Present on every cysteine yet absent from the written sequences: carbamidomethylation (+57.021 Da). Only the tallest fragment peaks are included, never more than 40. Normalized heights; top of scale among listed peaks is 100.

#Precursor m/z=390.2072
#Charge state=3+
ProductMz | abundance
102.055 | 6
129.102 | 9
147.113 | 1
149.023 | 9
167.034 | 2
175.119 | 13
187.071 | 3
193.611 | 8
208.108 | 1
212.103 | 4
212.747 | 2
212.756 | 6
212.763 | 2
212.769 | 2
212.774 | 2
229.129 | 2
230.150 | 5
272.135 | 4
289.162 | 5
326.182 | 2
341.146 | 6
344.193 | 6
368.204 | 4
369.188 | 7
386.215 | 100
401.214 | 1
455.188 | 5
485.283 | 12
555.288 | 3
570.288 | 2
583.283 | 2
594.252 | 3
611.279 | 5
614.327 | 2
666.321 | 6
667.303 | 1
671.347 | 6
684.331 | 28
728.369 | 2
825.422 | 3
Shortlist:
1. TKNPGGEVPNR, probability 0.99
Mods: none
Formula: C48H81N17O17
Calculated mass: 1167.5996 Da
Cleavages seen: 9 of 10
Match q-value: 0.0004
Neutral mass: 1167.600 Da
Peak assignments: y(1) 175.119, y(2) 289.162, y(3) 386.215, y(3)²⁺ 193.611, y(4) 485.283, y(5) 614.327, y(6) 671.347, y(7) 728.369, y(8) 825.422, b(2) 230.150, b(3) 344.193, b(6) 555.288, b(7) 684.331, y(2)-NH3 272.135, y(3)-H2O 368.204, y(3)-NH3 369.188, b(3)-H2O 326.182, b(7)-H2O 666.321, b(7)-NH3 667.303, int. GE 187.071, int. NP 212.103, int. PGGE 341.146, E immonium 102.055

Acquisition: The biological source of the sample is Nicotiana benthamiana. Recorded for this sample: material: leaf; extract: streptavidin-enriched biotinylated proteins; treatment: biotin labelling; method: Q Exactive HF, top7; pooled peak list. The digest was prepared with trypsin. Fragments with a clear isotope pattern were recalculated as singly charged ions.